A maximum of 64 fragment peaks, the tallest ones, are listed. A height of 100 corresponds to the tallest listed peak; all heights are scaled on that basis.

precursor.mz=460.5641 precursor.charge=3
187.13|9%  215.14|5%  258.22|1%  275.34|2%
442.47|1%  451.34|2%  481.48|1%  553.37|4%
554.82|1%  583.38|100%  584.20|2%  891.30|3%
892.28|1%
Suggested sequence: TIGFVGHFMDQK
Confidence in the match: fairly confident
Chemical formula: C63H94N16O17S; Calculated mass: 1378.6704 Da; Precursor error: +0.1 ppm; Matched intensity: 89%; Bond coverage: 2 of 11; From protein: ATP-citrate synthase (BEMITA_LOCUS6533, A0A7S5LK56); Protein positions: 1052-1063; Residues the ladder does not order: T1-I2, G3-D10, Q11-K12
Assignments:
583.38  y10²⁺
215.14  b2
553.37  b10²⁺
187.13  a2

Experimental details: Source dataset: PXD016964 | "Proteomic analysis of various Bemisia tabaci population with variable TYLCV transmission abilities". Sample from Bemisia tabaci. Sample details: material: whole adult insects; medium: cotton seedlings. Cleavage enzyme: trypsin. Measured on LTQ Orbitrap Velos. Fragments were measured at unit resolution, so match them within 0.5 m/z.